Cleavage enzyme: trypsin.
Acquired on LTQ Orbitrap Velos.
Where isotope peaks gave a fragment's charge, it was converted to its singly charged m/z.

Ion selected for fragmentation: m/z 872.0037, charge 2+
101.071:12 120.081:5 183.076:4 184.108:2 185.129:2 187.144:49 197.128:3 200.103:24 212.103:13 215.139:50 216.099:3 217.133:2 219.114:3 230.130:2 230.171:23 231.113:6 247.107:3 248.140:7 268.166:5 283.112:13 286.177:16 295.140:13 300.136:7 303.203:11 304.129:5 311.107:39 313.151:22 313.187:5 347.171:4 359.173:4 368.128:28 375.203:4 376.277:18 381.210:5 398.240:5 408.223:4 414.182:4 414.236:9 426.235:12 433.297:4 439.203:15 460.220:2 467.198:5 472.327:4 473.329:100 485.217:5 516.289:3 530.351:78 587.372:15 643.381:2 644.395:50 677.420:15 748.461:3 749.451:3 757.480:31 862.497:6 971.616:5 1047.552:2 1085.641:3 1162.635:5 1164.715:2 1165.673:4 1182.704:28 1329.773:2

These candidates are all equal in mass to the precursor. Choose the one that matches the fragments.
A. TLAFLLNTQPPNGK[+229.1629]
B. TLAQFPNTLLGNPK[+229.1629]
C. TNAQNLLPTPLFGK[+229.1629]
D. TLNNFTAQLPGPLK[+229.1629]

Choice B (TLAQFPNTLLGNPK[+229.1629]). Looking at matched b and y ions, we get 5 for A, 11 for B, 3 for C and 2 for D.

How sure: very strong, 99%
Labelled peaks: 101.071 imm Q | 120.081 imm F | 184.108 internal PN-CO | 185.129 internal LA | 187.144 a2 | 197.128 b2-H2O | 200.103 internal AQ | 212.103 internal PN | 215.139 b2 | 216.099 internal NT | 230.171 tag ion | 268.166 b3-H2O | 286.177 b3 | 295.140 internal PNT-H2O | 313.151 internal PNT | 313.187 internal LAQ | 347.171 internal AQF | 359.173 internal FPN | 376.277 y1 | 398.240 internal LLGN | 414.236 b4 | 426.235 internal PNTL | 460.220 internal FPNT | 473.329 y2 | 587.372 y3 | 644.395 y4 | 757.480 y5 | 971.616 y7 | 1165.673 y9-NH3 | 1182.704 y9 | 1329.773 y10